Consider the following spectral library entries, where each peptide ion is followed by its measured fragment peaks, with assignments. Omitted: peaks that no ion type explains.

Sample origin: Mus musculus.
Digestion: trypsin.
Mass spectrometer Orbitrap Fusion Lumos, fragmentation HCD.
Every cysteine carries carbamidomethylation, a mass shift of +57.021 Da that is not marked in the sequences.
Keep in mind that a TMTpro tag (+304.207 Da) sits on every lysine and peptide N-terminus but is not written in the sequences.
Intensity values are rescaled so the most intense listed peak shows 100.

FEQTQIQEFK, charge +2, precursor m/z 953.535
1309.687:30 b8 iso1
1308.685:19 b8
1197.670:14 y7
1180.640:34 y7-NH3
1179.635:21 b7
1051.573:48 b6
968.574:33 y5
939.495:96 b5 iso1
938.493:96 b5
910.493:29 a5
855.488:53 y4
838.463:32 y4-NH3
810.429:42 b4
792.425:15 b4-H2O
727.431:56 y3
709.379:57 b3
681.390:21 a3
598.391:82 y2
581.325:89 b2
553.332:17 a2
452.283:79 b1
451.320:100 y1
424.288:47 a1
305.214:79 whole tag
Probability correct: 99%

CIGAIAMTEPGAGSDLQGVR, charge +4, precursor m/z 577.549
1056.544:47 y11
959.492:25 y10
902.469:12 y9
890.510:20 b6
831.432:36 y8
819.473:24 b5
774.413:10 y7
706.388:100 b4
687.379:15 y6
678.395:13 a4
635.352:39 b3
572.352:27 y5
528.776:27 y11^2
485.199:8 internal-PGAGSD
459.268:19 y4
331.209:20 y3
305.214:8 whole tag
226.119:8 internal-PGA
175.119:12 y1
155.082:13 internal-PG
Probability correct: 99%

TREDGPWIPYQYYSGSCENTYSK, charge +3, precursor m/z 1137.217
1436.665:8 y10
1349.635:15 y9
1259.670:69 b8
1242.651:8 b8-NH3
1231.677:100 a8
1205.576:10 y7
1146.587:45 b7
1118.593:29 a7
1045.548:10 y6
916.506:23 y5
905.952:11 b12^2
846.428:10 b5-NH3
824.428:29 b11^2
806.434:83 b4
802.465:29 y4
789.407:9 b4-NH3
760.397:14 b10^2
701.416:44 y3
678.868:18 b9^2
630.339:49 b8^2
573.797:77 b7^2
552.245:13 internal-PYQY
538.352:75 y2
480.758:8 b6^2
451.320:39 y1
403.720:26 b4^2
389.182:56 internal-PYQ
341.161:7 internal-GPW
292.129:13 internal-YQ
261.124:24 internal-PY
233.128:23 internal-PY-CO
136.076:17 immonium Y
Probability correct: 99%

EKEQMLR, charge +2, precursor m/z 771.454
1254.698:18 b5
1108.651:25 y6
995.604:18 b3
762.940:100 precursor-NH3^2
684.399:17 b6^2
627.855:40 b5^2
554.827:17 y6^2
547.303:67 y4
434.259:31 b1
305.215:20 whole tag
175.119:90 y1
Probability correct: 95%

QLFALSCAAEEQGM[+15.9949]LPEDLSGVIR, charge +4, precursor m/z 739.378
1238.679:8 y12-CH4SO
1098.612:13 y10
985.532:100 y9
964.585:9 b6
888.482:8 y8
877.552:17 b5
764.463:65 b4
759.437:20 y7
693.426:26 b3
644.409:18 y6
546.357:36 b2
531.325:14 y5
493.268:11 y9^2
444.293:7 y4
433.273:16 b1
342.130:7 internal-PED
303.113:6 internal-CAA
288.203:6 y2
227.103:6 internal-PE
175.119:9 y1
120.081:27 immonium F
Probability correct: 99%